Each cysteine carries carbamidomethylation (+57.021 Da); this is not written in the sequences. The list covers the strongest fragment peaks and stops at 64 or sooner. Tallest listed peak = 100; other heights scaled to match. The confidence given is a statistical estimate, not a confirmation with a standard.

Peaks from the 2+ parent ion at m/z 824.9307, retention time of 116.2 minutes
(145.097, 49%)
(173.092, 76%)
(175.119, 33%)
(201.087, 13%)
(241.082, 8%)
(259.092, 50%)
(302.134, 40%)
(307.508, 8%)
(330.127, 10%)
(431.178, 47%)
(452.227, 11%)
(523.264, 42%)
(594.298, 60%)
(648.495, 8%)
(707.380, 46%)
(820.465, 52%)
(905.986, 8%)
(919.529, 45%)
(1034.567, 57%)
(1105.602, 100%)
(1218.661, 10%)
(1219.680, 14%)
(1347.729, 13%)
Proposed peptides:
* TAEEIADVLLAAYNR, probability 0.99
Elemental formula: C72H117N19O25
Calculated monoisotopic mass: 1647.8468 Da
Error: +0.0 ppm
Cleavages seen: 12 of 14
Explained peaks:
a2 145.097
b2 173.092
y1 175.119
int(AE) 201.087
int(EE-H2O) 241.082
int(EE) 259.092
b3 302.134
int(AEE) 330.127
b4 431.178
y3 452.227
y4 523.264
y5 594.298
y6 707.380
y7 820.465
y8 919.529
y9 1034.567
y10 1105.602
y11 1218.661
y12 1347.729

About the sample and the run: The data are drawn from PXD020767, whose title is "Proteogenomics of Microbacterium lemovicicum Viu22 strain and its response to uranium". Sample origin: Microbacterium sp. LEw-1055. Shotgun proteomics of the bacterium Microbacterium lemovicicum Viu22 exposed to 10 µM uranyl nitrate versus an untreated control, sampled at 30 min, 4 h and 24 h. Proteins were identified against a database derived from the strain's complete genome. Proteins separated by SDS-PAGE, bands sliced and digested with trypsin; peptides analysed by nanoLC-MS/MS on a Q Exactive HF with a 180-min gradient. Conditions of this sample: strain: Viu22. The proteins were cleaved with trypsin. Recorded on Q Exactive HF.